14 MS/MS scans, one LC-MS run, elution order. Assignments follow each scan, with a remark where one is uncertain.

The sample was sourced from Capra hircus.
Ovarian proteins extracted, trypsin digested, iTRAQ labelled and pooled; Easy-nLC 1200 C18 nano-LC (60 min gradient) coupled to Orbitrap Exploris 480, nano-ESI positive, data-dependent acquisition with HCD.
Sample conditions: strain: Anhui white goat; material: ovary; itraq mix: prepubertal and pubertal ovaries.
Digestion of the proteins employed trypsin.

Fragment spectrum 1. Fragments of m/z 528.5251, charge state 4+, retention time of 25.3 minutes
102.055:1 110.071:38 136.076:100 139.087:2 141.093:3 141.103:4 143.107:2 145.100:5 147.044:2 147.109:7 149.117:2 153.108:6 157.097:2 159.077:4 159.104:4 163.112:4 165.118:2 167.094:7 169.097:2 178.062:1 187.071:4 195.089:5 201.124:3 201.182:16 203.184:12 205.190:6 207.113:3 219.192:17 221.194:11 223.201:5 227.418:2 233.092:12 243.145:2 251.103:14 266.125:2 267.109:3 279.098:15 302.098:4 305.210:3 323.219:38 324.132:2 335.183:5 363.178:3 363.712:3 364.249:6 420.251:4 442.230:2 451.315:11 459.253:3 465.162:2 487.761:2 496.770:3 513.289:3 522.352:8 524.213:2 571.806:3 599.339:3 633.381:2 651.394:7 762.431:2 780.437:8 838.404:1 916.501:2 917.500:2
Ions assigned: [(451.315, "y1 +K[+304.2054]"), (522.352, "y2 +A"), (651.394, "y3 +E"), (780.437, "y4 +E"), (917.500, "y5 +H"), (459.253, "y5++"), (487.761, "y6++ +G"), (571.806, "y8++ +PA"), (633.381, "y3-H2O"), (762.431, "y4-H2O"), (141.103, "int(PA-CO)"), (159.077, "int(DA-CO)"), (167.094, "int(GH-CO)"), (169.097, "int(PA)"), (187.071, "int(DA)"), (195.089, "int(GH)"), (201.124, "int(LS)"), (266.125, "int(AGH)"), (267.109, "int(HE)"), (302.098, "int(DAD)"), (363.178, "int(PAGH)"), (102.055, "imm E"), (110.071, "imm H"), (136.076, "imm Y"), (305.210, "cleaved tag")]
Candidates:
* [+304.2054]-YDADLSPAGHEEAK[+304.2054] 90%
Precursor error: -3.7 ppm

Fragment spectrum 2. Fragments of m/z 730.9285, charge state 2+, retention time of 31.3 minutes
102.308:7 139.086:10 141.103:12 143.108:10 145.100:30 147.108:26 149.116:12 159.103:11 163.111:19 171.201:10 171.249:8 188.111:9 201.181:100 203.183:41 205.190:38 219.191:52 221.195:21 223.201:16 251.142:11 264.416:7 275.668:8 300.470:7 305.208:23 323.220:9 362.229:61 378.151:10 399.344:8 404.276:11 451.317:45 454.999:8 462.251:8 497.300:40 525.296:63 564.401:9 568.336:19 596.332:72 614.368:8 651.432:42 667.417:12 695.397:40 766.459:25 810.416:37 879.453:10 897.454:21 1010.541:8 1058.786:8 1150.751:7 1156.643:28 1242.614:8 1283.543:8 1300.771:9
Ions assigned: [(451.317, "y1 +K[+304.2054]"), (564.401, "y2 +I"), (651.432, "y3 +S"), (766.459, "y4 +N[+0.9840]"), (362.229, "b1 +[+304.2054]-G"), (525.296, "b2 +Y"), (596.332, "b3 +A"), (695.397, "b4 +V"), (810.416, "b5 +N[+0.9840]"), (897.454, "b6 +S"), (1010.541, "b7 +I"), (879.453, "b6-H2O"), (497.300, "a2"), (568.336, "a3")]
Candidates:
* [+304.2054]-GYAVN[+0.9840]SIK[+304.2054] 99%
Precursor error: -4.9 ppm

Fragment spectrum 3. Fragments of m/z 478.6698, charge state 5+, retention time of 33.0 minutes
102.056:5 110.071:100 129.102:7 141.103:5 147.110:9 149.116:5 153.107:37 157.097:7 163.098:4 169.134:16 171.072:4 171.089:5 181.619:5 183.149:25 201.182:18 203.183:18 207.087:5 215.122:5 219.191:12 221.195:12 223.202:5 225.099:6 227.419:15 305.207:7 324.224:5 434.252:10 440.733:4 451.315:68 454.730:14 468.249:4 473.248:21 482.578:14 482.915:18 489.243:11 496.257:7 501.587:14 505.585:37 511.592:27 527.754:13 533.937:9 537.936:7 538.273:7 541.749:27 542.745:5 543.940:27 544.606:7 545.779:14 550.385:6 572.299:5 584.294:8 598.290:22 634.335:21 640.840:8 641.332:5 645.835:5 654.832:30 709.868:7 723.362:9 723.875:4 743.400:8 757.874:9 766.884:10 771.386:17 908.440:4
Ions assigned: [(451.315, "y1 +K[+304.2054]"), (550.385, "y2 +V"), (324.224, "y3++ +P"), (434.252, "b1 +[+304.2054]-E"), (634.335, "b3 +AE"), (771.386, "b4 +H"), (908.440, "b5 +H"), (454.730, "b5++"), (541.749, "b6++ +C[+71.0371]"), (598.290, "b7++ +L"), (654.832, "b8++ +L"), (723.362, "b9++ +H"), (482.578, "b9+++"), (766.884, "b10++ +S"), (511.592, "b10+++"), (543.940, "b11+++ +P"), (645.835, "b8-H2O++"), (757.874, "b10-H2O++"), (743.400, "a4"), (207.087, "int(HS-H2O)"), (225.099, "int(HS)"), (102.056, "imm E"), (110.071, "imm H"), (482.915, "b9+++ M+1")]
Candidates:
* [+304.2054]-EAEHHC[+71.0371]LLHSPIPVK[+304.2054] 90%
Precursor error: -3.0 ppm

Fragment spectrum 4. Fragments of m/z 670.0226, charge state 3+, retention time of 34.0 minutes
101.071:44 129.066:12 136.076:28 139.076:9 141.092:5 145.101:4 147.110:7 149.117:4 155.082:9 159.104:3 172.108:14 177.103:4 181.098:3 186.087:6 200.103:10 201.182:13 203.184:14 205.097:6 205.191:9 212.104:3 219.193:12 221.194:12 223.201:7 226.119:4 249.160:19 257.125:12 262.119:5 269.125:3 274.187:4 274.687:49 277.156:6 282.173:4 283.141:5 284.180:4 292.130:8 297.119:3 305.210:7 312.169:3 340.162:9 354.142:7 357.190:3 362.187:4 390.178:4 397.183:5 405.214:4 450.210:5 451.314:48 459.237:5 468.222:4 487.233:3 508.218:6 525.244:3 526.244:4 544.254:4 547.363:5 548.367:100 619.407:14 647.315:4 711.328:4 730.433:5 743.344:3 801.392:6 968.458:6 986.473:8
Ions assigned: [(451.314, "y1 +K[+304.2054]"), (548.367, "y2 +P"), (274.687, "y2++"), (619.407, "y3 +A"), (277.156, "b2 +LY"), (405.214, "b3 +Q"), (647.315, "b7"), (801.392, "b9 +PG"), (986.473, "b12 +AGG"), (730.433, "y4-NH3"), (968.458, "b12-H2O"), (249.160, "a2"), (129.066, "int(GA)"), (155.082, "int(GP)"), (172.108, "int(AQ-CO)"), (177.103, "int(GF-CO)"), (186.087, "int(QG)"), (200.103, "int(AQ)"), (205.097, "int(GF)"), (212.104, "int(GGP)"), (226.119, "int(PGA)"), (257.125, "int(QGA)"), (262.119, "int(GGF)"), (269.125, "int(GGPG)"), (283.141, "int(AGGP)"), (292.130, "int(YQ)"), (340.162, "int(PGAGG)"), (487.233, "int(PGAGGF)"), (101.071, "imm Q"), (136.076, "imm Y")]
Candidates:
* LYQGAGGPGAGGFGAQAPK[+304.2054] 90%
Precursor error: -1.0 ppm

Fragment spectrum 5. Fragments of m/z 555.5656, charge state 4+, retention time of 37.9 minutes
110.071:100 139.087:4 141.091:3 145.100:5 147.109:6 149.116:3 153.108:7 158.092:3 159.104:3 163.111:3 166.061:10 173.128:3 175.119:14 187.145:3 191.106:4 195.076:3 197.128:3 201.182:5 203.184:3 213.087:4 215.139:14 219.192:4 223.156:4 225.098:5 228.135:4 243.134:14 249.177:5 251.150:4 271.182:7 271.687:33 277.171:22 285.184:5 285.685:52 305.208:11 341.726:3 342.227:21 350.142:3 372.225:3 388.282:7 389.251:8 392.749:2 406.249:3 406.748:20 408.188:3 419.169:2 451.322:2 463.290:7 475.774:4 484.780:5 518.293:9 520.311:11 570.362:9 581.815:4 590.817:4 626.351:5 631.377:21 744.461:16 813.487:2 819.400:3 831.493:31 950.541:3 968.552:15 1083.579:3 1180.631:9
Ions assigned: [(175.119, "y1 +R"), (389.251, "y3 +TL"), (518.293, "y4 +E"), (631.377, "y5 +I"), (744.461, "y6 +I"), (831.493, "y7 +S"), (968.552, "y8 +H"), (484.780, "y8++"), (1083.579, "y9 +D"), (1180.631, "y10 +P"), (590.817, "y10++"), (570.362, "b2 +[+304.2054]-KH"), (285.685, "b2++"), (342.227, "b3++ +L"), (406.748, "b4++ +E"), (463.290, "b5++ +I"), (520.311, "b6++ +N"), (626.351, "b8++ +PD"), (158.092, "y1-NH3"), (372.225, "y3-NH3"), (813.487, "y7-H2O"), (950.541, "y8-H2O"), (475.774, "y8-H2O++"), (581.815, "y10-H2O++"), (277.171, "b2-NH3++"), (187.145, "int(TL-CO)"), (197.128, "int(TL-H2O)"), (213.087, "int(PD)"), (215.139, "int(TL)"), (223.156, "int(HL-CO)"), (225.098, "int(HS)"), (228.135, "int(IN)"), (243.134, "int(LE)"), (251.150, "int(HL)"), (110.071, "imm H")]
Candidates:
* [+304.2054]-KHLEINPDHSIIETLR 99%
Precursor error: -2.0 ppm

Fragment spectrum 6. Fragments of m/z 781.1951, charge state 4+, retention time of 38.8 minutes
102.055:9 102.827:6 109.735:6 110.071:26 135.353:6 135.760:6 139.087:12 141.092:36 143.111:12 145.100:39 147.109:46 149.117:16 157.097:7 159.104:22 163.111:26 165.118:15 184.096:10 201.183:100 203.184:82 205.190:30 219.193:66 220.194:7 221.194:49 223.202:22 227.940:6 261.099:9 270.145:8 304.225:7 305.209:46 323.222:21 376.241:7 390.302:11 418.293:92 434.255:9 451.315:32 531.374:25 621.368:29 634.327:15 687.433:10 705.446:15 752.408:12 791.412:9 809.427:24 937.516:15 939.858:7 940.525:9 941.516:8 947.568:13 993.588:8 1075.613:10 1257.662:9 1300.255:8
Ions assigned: [(451.315, "y1 +K[+304.2054]"), (752.408, "y4 +GED"), (809.427, "y5 +G"), (621.368, "y6++ +K[+304.2054]"), (418.293, "b1 +[+304.2054]-I"), (531.374, "b2 +I"), (705.446, "b4 +SS"), (947.568, "b6 +IE"), (1075.613, "b7 +Q"), (791.412, "y5-H2O"), (687.433, "b4-H2O"), (390.302, "a1"), (102.055, "imm E"), (305.209, "cleaved tag")]
Candidates:
* [+304.2054]-IISSIEQK[+304.2054]EEN[+0.9840]K[+304.2054]GGEDK[+304.2054] 55%
* [+304.2054]-IISSIEQK[+304.2054]EENK[+304.2054]GGEDK[+304.2054] with an M+1 precursor 30%
The extra dalton could be deamidation or an isotope peak.

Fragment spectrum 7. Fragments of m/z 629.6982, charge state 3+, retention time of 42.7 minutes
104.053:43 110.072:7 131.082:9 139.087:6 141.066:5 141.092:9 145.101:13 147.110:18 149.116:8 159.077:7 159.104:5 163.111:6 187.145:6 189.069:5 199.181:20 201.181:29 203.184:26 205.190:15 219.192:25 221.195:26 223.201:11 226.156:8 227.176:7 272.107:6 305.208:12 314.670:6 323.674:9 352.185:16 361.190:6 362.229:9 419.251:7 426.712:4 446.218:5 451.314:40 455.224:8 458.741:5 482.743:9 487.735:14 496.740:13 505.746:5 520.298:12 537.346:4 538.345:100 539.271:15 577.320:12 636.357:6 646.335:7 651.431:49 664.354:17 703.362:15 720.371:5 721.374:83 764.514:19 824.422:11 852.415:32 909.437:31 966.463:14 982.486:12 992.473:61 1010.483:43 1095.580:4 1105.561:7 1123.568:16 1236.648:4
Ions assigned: [(451.314, "y1 +K[+304.2054]"), (538.345, "y2 +S"), (651.431, "y3 +I"), (764.514, "y4 +L"), (362.229, "b1 +[+304.2054]-G"), (419.251, "b2 +G"), (520.298, "b3 +T"), (577.320, "b4 +G"), (664.354, "b5 +S"), (721.374, "b6 +G"), (852.415, "b7 +M"), (909.437, "b8 +G"), (1010.483, "b9 +T"), (1123.568, "b10 +L"), (1236.648, "b11 +L"), (703.362, "b6-H2O"), (992.473, "b9-H2O"), (1105.561, "b10-H2O"), (636.357, "a5"), (824.422, "a7"), (982.486, "a9"), (131.082, "int(GT-CO)"), (141.066, "int(GT-H2O)"), (159.077, "int(GT)"), (189.069, "int(GM)"), (199.181, "int(LL-CO)"), (227.176, "int(LL)"), (104.053, "imm M")]
Candidates:
* [+304.2054]-GGTGSGMGTLLISK[+304.2054] 99%
Precursor error: -1.5 ppm

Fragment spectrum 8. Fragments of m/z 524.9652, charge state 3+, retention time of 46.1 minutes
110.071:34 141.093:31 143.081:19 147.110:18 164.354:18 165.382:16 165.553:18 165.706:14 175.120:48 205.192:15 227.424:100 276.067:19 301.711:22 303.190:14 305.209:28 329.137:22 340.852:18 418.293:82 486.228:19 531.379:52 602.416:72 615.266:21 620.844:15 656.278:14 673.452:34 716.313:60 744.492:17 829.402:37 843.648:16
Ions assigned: [(175.120, "y1 +R"), (486.228, "y3 +C[+71.0371]H"), (615.266, "y4 +E"), (716.313, "y5 +T"), (829.402, "y6 +L"), (418.293, "b1 +[+304.2054]-I"), (531.379, "b2 +L"), (602.416, "b3 +A"), (673.452, "b4 +A"), (744.492, "b5 +A"), (143.081, "int(AA)"), (110.071, "imm H")]
Candidates:
* [+304.2054]-ILAAALTEC[+71.0371]HR 75%

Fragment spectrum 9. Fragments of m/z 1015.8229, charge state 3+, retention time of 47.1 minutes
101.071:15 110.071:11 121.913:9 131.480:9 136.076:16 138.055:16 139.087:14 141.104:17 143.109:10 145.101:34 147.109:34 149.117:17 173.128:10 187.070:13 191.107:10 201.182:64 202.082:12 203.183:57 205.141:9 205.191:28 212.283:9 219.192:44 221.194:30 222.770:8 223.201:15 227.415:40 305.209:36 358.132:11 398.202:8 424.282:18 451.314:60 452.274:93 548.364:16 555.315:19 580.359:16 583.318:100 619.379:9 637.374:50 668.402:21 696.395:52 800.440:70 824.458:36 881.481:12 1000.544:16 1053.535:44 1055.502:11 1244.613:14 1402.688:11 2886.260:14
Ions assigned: [(451.314, "y1 +K[+304.2054]"), (580.359, "y2 +E"), (637.374, "y3 +G"), (800.440, "y4 +Y"), (1000.544, "y6 +SI"), (452.274, "b1 +[+304.2054]-F"), (583.318, "b2 +M"), (696.395, "b3 +I"), (824.458, "b4 +Q"), (881.481, "b5 +G"), (1053.535, "b7 +GD"), (619.379, "y3-H2O"), (424.282, "a1"), (555.315, "a2"), (668.402, "a3"), (187.070, "int(GE)"), (202.082, "int(SN)"), (358.132, "int(NQN[+0.9840])"), (101.071, "imm Q"), (136.076, "imm Y"), (305.209, "cleaved tag")]
Candidates:
* [+304.2054]-FMIQGGDFSNQN[+0.9840]GTGGESIYGEK[+304.2054] 65%
* [+304.2054]-FMIQGGDFSN[+0.9840]QNGTGGESIYGEK[+304.2054] 15%
Organism: Capra hircus

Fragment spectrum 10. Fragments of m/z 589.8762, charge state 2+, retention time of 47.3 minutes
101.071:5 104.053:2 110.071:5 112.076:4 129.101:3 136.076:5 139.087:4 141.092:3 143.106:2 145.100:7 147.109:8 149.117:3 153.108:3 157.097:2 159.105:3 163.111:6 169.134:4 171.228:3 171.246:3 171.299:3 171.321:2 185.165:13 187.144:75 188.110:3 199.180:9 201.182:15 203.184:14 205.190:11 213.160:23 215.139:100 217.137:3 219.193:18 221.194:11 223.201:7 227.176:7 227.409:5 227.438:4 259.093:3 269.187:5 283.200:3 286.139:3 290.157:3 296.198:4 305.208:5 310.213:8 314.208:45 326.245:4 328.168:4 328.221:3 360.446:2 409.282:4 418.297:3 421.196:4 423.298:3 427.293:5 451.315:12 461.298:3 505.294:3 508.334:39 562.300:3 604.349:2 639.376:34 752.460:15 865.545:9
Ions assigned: [(451.315, "y1 +K[+304.2054]"), (508.334, "y2 +G"), (639.376, "y3 +M"), (752.460, "y4 +L"), (865.545, "y5 +L"), (215.139, "b2 +TL"), (314.208, "b3 +V"), (427.293, "b4 +L"), (296.198, "b3-H2O"), (409.282, "b4-H2O"), (187.144, "a2"), (185.165, "int(LV-CO)"), (199.180, "int(LL-CO)"), (213.160, "int(LV)"), (227.176, "int(LL)"), (326.245, "int(LVL)"), (104.053, "imm M")]
Candidates:
* TLVLLMGK[+304.2054] 99%
Precursor error: -2.8 ppm

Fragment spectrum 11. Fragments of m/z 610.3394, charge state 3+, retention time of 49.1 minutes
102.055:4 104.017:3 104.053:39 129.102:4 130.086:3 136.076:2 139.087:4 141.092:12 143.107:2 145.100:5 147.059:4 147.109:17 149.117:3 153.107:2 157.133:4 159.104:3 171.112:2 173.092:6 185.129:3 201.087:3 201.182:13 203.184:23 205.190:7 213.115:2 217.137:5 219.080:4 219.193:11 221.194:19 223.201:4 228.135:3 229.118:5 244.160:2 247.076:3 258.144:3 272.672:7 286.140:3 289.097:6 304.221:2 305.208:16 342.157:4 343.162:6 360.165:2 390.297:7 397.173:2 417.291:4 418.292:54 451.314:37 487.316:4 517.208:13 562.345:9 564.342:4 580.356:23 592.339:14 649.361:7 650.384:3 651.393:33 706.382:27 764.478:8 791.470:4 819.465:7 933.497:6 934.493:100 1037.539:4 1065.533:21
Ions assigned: [(451.314, "y1 +K[+304.2054]"), (580.356, "y2 +E"), (651.393, "y3 +A"), (764.478, "y4 +L"), (418.292, "b1 +[+304.2054]-I"), (592.339, "b2 +C[+71.0371]"), (649.361, "b3 +G"), (706.382, "b4 +G"), (819.465, "b5 +L"), (934.493, "b6 +D"), (1065.533, "b7 +M"), (562.345, "y2-H2O"), (390.297, "a1"), (564.342, "a2"), (791.470, "a5"), (1037.539, "a7"), (157.133, "int(LA-CO)"), (171.112, "int(GL)"), (173.092, "int(AE-CO)"), (185.129, "int(LA)"), (201.087, "int(AE)"), (228.135, "int(GGL)"), (229.118, "int(LD)"), (286.140, "int(GLD)"), (289.097, "int(C[+71.0371]GG)"), (343.162, "int(GGLD)"), (102.055, "imm E"), (104.053, "imm M")]
Candidates:
* [+304.2054]-IC[+71.0371]GGLDMLAEK[+304.2054] 90%
Precursor error: -4.6 ppm

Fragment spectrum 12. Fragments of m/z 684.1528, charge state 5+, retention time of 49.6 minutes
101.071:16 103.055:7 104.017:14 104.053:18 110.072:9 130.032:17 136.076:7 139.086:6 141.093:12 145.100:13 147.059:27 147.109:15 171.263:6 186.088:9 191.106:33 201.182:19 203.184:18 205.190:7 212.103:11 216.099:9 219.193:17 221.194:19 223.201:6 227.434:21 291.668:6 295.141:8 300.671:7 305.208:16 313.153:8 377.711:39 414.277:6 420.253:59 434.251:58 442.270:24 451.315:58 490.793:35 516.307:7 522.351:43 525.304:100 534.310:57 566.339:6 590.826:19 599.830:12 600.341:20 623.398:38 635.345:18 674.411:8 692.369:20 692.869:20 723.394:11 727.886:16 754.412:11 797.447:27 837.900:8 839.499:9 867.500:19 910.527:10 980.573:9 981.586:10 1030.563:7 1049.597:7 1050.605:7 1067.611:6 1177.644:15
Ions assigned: [(451.315, "y1 +K[+304.2054]"), (522.351, "y2 +A"), (623.398, "y3 +T"), (442.270, "b1 +[+304.2054]-H"), (600.341, "b3 +TG"), (300.671, "b3++"), (754.412, "b5 +PG"), (377.711, "b5++"), (867.500, "b6 +I"), (434.251, "b6++"), (980.573, "b7 +L"), (490.793, "b7++"), (1067.611, "b8 +S"), (534.310, "b8++"), (599.830, "b9++ +M"), (635.345, "b10++ +A"), (692.369, "b11++ +N"), (727.886, "b12++ +A"), (525.304, "b2-H2O"), (291.668, "b3-H2O++"), (1049.597, "b8-H2O"), (590.826, "b9-H2O++"), (414.277, "a1"), (839.499, "a6"), (186.088, "int(AN)"), (212.103, "int(GPG)"), (216.099, "int(NT)"), (295.141, "int(FF)"), (101.071, "imm Q"), (104.053, "imm M"), (110.072, "imm H"), (692.869, "b11++ M+1"), (1050.605, "b8-H2O M+1")]
Candidates:
* [+304.2054]-HTGPGILSMANAGP[+15.9949]NTNGSQFFIC[+57.0215]TAK[+304.2054] with an M+1 precursor 98%

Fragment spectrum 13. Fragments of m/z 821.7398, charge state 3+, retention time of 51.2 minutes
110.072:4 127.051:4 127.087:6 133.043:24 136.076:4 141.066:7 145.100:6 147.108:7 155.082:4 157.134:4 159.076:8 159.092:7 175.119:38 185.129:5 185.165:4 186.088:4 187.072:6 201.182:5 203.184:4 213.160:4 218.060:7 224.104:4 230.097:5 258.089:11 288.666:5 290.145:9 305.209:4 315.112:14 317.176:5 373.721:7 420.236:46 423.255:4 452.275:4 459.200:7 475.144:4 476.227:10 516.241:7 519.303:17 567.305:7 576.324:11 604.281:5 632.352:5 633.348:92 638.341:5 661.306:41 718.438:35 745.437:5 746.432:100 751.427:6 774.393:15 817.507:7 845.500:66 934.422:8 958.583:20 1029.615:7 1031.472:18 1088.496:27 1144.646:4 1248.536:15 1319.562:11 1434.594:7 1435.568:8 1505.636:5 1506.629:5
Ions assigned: [(175.119, "y1 +R"), (290.145, "y2 +D"), (476.227, "y3 +W"), (604.281, "y4 +Q"), (661.306, "y5 +G"), (774.393, "y6 +I"), (934.422, "y7 +C[+57.0215]"), (1031.472, "y8 +P"), (516.241, "y8++"), (1088.496, "y9 +G"), (1248.536, "y10 +C[+57.0215]"), (1319.562, "y11 +A"), (1434.594, "y12 +N[+0.9840]"), (1505.636, "y13 +A"), (420.236, "b1 +[+304.2054]-D"), (519.303, "b2 +V"), (576.324, "b3 +G"), (633.348, "b4 +G"), (746.432, "b5 +I"), (845.500, "b6 +V"), (958.583, "b7 +L"), (1029.615, "b8 +A"), (1144.646, "b9 +N[+0.9840]"), (459.200, "y3-NH3"), (718.438, "a5"), (817.507, "a6"), (127.087, "int(GP-CO)"), (155.082, "int(GP)"), (157.134, "int(LA-CO)"), (159.076, "int(AN[+0.9840]-CO)"), (185.129, "int(LA)"), (185.165, "int(IV-CO)"), (186.088, "int(GQ)"), (187.072, "int(AN[+0.9840])"), (213.160, "int(IV)"), (218.060, "int(C[+57.0215]G)"), (230.097, "int(PC[+57.0215]-CO)"), (258.089, "int(PC[+57.0215])"), (315.112, "int(C[+57.0215]GP)"), (475.144, "int(C[+57.0215]GPC[+57.0215])"), (133.043, "imm C(cam)"), (159.092, "imm W"), (1506.629, "y13 M+1")]
Candidates:
* [+304.2054]-DVGGIVLAN[+0.9840]AC[+57.0215]GPC[+57.0215]IGQWDR 95%
Precursor error: -0.5 ppm

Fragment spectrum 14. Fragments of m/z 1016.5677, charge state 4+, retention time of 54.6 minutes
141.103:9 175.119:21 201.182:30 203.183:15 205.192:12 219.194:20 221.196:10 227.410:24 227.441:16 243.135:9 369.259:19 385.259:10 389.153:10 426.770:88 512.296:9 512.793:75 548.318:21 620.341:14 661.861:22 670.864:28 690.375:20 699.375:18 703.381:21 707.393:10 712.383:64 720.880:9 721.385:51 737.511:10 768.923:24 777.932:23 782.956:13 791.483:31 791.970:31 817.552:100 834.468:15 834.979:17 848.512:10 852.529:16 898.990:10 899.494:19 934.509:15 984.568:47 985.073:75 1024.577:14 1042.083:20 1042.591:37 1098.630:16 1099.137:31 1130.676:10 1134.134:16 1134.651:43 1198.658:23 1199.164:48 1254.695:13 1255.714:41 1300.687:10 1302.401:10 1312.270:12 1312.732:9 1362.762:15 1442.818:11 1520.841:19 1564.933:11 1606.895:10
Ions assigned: [(175.119, "y1 +R"), (385.259, "y3 +PL"), (817.552, "y4 +K[+304.2054]"), (1130.676, "y7 +PTD"), (791.483, "y11++"), (984.568, "y14++ +C[+57.0215]IL"), (1042.083, "y15++ +D"), (1098.630, "y16++ +L"), (1134.134, "y17++ +A"), (1198.658, "y18++ +E"), (737.511, "b1 +[+304.2054]-K[+304.2054]"), (369.259, "b1++"), (852.529, "b2 +D"), (426.770, "b2++"), (1024.577, "b4 +GN[+0.9840]"), (512.793, "b4++"), (548.318, "b5++ +A"), (620.341, "b7++ +SG"), (670.864, "b8++ +T"), (721.385, "b9++ +T"), (777.932, "b10++ +L"), (834.468, "b11++ +L"), (898.990, "b12++ +E"), (934.509, "b13++ +A"), (1564.933, "y11-NH3"), (782.956, "y11-NH3++"), (661.861, "b8-H2O++"), (712.383, "b9-H2O++"), (768.923, "b10-H2O++"), (243.135, "int(LE)"), (899.494, "b12++ M+1"), (985.073, "y14++ M+1"), (1042.591, "y15++ M+1"), (1099.137, "y16++ M+1"), (1199.164, "y18++ M+1")]
Candidates:
* [+304.2054]-K[+304.2054]DGN[+0.9840]ASGTTLLEALDC[+57.0215]ILPPTRPTDK[+304.2054]PLR 98%
Precursor error: -3.3 ppm